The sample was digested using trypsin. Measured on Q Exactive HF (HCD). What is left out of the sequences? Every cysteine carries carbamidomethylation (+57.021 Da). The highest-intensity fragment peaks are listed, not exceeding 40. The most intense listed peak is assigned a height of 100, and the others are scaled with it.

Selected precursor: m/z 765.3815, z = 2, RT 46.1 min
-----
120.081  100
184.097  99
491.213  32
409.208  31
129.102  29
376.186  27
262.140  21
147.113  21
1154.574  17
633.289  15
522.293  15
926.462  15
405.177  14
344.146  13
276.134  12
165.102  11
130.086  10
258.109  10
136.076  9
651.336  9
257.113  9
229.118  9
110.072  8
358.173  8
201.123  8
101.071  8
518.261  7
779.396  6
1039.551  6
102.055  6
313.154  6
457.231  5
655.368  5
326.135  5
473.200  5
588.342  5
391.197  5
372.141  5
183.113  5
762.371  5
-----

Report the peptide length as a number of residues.
It has 11 residues.

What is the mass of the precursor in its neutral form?
Evaluating 2 × (m/z − 1.00728) gives 1528.748 Da.

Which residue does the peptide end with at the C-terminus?
That is lysine (K).

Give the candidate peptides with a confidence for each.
{"FK[Succinyl]DIFQEIFDK": 0.99}

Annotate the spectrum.
147.113 -> y_1+, 262.140 -> y_2+, 409.208 -> y_3+, 522.293 -> y_4+, 651.336 -> y_5+, 779.396 -> y_6+, 926.462 -> y_7+, 1039.551 -> y_8+, 1154.574 -> y_9+, 376.186 -> b_2+, 491.213 -> b_3+, 129.102 -> y_1-H2O+, 130.086 -> y_1-NH3+, 391.197 -> y_3-H2O+, 762.371 -> y_6-NH3+, 358.173 -> b_2-H2O+, 473.200 -> b_3-H2O+, 201.123 -> int(DI-CO), 229.118 -> int(DI), 258.109 -> int(QE), 276.134 -> int(FQ), 344.146 -> int(K[Succinyl]D), 405.177 -> int(FQE), 457.231 -> int(K[Succinyl]DI), 518.261 -> int(IFQE), 101.071 -> imm(Q), 102.055 -> imm(E), 120.081 -> imm(F)